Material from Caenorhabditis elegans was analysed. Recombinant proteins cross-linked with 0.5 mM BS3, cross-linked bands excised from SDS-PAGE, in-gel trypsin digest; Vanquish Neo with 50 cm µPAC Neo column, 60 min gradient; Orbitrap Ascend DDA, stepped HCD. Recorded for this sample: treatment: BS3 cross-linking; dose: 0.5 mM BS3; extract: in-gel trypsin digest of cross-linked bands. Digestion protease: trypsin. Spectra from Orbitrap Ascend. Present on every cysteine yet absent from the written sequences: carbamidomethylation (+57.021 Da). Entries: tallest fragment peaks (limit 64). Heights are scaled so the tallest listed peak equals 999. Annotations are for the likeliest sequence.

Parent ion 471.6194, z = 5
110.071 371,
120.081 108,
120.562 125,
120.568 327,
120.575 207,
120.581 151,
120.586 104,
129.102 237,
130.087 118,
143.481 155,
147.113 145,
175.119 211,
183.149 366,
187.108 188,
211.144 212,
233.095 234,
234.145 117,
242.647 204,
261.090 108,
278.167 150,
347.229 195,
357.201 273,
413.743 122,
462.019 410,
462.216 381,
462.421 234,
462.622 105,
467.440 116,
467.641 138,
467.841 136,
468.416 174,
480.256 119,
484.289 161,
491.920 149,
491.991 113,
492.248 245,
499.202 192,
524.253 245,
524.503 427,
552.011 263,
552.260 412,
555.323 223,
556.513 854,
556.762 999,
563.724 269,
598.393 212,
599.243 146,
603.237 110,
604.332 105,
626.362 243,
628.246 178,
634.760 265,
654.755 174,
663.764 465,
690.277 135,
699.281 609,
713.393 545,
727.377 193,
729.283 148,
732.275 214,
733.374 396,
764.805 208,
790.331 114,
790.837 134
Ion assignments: y7 at 713.393, Imm-H at 110.071, y7^2 at 357.201, y6 at 626.362, y1-H2O at 129.102, a2 at 233.095, y5 at 555.323, b13^2 at 764.805, y4^2 at 242.647, y3 at 347.229, y4 at 484.289, y5^2 at 278.167, b12^2 at 729.283, y1 at 147.113, y8^2 at 413.743, y1-NH3 at 130.087, y2 at 234.145, b2 at 261.090
Proposed sequence: MEESRDDQHEEAALSAAHLSK (prob. 99%)
Monoisotopic mass: 2353.0605 Da; Error: +0.1 ppm; Species: Caenorhabditis elegans